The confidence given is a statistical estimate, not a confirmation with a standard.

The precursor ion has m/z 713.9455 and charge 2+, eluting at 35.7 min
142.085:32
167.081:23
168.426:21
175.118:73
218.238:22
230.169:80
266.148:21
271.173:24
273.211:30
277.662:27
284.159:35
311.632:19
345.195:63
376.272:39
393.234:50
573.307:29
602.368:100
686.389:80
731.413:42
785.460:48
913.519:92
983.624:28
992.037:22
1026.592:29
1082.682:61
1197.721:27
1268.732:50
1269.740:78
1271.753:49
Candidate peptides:
1. (tmt)-DVELVQLLLR: 99%
Modifications: a TMT 6/10/11-plex tag on the N-terminus; Formula: C62[13C]4H116N15[15N]O18; Precursor mass error: +0.4 ppm; Explained intensity: 47%; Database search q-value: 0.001; From protein: NFKB inhibitor beta (NFKBIB, A0A8V0XWC2); Protein's organism: Gallus gallus; Order taken from the database: none
Fragment matches: 175.118 y1, 230.169 cleaved tag, 271.173 y2-NH3, 345.195 b1, 573.307 b3, 686.389 b4, 785.460 b5, 913.519 b6, 983.624 y8, 1026.592 b7, 1082.682 y9

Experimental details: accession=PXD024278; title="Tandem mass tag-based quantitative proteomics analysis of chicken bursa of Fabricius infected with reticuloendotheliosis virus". Sample origin: Gallus gallus. Experimental condition: strain: specific-pathogen-free chicken; material: bursa of Fabricius; fraction: 8. The peptides come from proteins digested with trypsin. Fragmentation by HCD; spectra measured on Q Exactive Plus.